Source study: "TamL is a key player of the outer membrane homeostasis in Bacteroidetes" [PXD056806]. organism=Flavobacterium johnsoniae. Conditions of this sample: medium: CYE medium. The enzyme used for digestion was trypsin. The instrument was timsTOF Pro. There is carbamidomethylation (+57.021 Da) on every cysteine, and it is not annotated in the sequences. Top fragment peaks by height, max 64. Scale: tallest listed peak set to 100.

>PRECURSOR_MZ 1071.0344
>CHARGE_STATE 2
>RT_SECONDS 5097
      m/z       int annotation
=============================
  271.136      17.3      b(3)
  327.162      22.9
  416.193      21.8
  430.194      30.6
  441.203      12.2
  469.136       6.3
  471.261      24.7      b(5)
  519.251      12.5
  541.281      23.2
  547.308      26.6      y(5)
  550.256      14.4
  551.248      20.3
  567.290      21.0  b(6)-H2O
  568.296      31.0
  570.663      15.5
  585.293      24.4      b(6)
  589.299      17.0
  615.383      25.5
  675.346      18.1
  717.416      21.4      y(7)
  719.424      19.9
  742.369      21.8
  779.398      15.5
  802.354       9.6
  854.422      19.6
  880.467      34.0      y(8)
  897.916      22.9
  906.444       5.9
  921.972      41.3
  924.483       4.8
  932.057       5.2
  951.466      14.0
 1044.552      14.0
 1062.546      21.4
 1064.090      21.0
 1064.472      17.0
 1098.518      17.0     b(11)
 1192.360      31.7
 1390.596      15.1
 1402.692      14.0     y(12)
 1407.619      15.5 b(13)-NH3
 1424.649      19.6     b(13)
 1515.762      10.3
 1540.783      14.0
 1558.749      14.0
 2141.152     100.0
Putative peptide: GNVVTNPGDLMYYGIDATIK
Est. probability: 0.90
Mods: none; From protein: Thrombospondin type 3 repeat-containing protein (SAMN05444388_109118, A0A1M5S404); Protein positions: 111-130; Organism: Flavobacterium johnsoniae; Measured neutral mass: 2140.054 Da; Residues whose order the peaks leave open: G1-V3, V4-T5, P7-G8, D9-M11, G14-I15, D16-K20